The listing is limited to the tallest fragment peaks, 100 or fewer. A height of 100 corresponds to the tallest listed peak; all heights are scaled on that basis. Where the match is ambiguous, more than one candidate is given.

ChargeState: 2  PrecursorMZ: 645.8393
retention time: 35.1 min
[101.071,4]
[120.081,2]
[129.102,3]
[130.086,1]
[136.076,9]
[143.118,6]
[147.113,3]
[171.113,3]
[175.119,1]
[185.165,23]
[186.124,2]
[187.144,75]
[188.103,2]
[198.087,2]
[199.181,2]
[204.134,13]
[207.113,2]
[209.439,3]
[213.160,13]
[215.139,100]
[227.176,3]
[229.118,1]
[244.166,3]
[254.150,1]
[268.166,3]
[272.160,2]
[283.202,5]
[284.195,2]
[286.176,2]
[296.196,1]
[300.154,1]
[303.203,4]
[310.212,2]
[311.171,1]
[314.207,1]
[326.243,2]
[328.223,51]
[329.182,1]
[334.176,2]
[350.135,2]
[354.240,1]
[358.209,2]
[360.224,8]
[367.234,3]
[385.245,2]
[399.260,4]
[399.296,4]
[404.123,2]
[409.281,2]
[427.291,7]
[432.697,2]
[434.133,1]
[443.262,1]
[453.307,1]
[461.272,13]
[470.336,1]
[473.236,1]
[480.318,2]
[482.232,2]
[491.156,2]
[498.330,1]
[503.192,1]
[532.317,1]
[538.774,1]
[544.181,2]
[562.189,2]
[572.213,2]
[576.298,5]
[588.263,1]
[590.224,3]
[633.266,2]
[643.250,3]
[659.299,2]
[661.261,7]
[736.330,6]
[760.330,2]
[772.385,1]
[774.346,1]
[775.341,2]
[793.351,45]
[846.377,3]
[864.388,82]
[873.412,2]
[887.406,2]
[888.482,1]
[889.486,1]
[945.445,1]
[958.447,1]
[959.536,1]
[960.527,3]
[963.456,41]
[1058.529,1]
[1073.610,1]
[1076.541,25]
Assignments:
147.113: y1 +K
204.134: y2 +G
303.203: y3 +V
360.224: y4 +G
461.272: y5 +T
576.298: y6 +D
736.330: y7 +C(cam)
793.351: y8 +G
864.388: y9 +A
432.697: y9++
963.456: y10 +V
482.232: y10++
1076.541: y11 +L
538.774: y11++
215.139: b2 +TL
328.223: b3 +L
427.291: b4 +V
498.330: b5 +A
129.102: y1-H2O
130.086: y1-NH3
186.124: y2-H2O
286.176: y3-NH3
443.262: y5-H2O
775.341: y8-H2O
846.377: y9-H2O
945.445: y10-H2O
1058.529: y11-H2O
310.212: b3-H2O
409.281: b4-H2O
480.318: b5-H2O
187.144: a2
399.296: a4
470.336: a5
143.118: int. VA-CO
171.113: int. VA
185.165: int. LV-CO
199.181: int. LL-CO
213.160: int. LV
227.176: int. LL
284.195: int. LVA
326.243: int. LLV
404.123: int. AGC(cam)D
434.133: int. GC(cam)DT
Candidate: TLLVAGC(cam)DTGVGK, 99%
Mods: carbamidomethylation on C7; Calculated monoisotopic mass: 1289.6649 Da; Bonds covered: 11 of 12; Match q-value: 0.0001; Source protein: ATP-dependent dethiobiotin synthetase BioD (bioD, Q55849); Residues: 12-24; Order not shown by the fragments: T1-L2

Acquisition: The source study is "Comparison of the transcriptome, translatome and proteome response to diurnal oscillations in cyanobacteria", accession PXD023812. Taxon: Synechocystis sp. PCC 6803 substr. GT-I. Digestion: trypsin. Instrument and fragmentation method: Q Exactive HF, HCD.